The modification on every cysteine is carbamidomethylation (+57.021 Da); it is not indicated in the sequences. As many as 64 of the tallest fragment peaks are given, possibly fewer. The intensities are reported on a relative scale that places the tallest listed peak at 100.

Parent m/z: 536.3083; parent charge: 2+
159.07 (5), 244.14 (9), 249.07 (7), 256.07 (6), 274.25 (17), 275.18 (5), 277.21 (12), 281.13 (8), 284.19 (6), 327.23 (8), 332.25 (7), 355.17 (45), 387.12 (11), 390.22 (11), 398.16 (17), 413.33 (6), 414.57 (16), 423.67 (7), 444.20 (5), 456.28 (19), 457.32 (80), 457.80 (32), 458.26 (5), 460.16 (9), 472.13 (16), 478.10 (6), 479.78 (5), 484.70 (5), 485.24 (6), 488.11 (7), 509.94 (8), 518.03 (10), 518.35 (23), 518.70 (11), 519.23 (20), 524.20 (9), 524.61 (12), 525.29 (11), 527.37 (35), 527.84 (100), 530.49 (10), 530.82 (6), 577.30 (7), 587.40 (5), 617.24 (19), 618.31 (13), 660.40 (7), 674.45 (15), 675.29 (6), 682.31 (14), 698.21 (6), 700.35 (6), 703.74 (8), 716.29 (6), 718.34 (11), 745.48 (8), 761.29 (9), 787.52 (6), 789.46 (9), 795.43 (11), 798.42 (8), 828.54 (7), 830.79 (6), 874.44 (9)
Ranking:
1. ASPAASSLLVR	0.99
Modifications: none
Chemical formula: C46H82N14O15
Monoisotopic mass: 1070.6084 Da
Precursor mass error: -5.9 ppm
Explained intensity: 27%
Backbone bonds with an ion: 7 of 10
Protein's organism: Prymnesium parvum
Order not fixed by the main ion series: A1-S2, S7-L8, V10-R11
Ions assigned: b2 = 159.07, b3 = 256.07, y2 = 274.25, b4 = 327.23, y3 = 387.12, b5 = 398.16, y9++ = 457.32, b6 = 485.24, prec-H2O++ = 527.37, y5 = 587.40, y6 = 674.45, y6 isotope = 675.29, y7 = 745.48, b9 = 798.42

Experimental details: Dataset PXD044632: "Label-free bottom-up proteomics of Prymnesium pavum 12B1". Species sampled: Prymnesium parvum. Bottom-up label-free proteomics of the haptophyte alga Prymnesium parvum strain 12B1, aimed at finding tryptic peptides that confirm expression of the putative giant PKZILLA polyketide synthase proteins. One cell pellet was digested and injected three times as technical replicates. The proteins were cleaved with trypsin. The fragmentation method was CID, and the measurements were made on Orbitrap Fusion. Fragment tolerance: 0.5 m/z.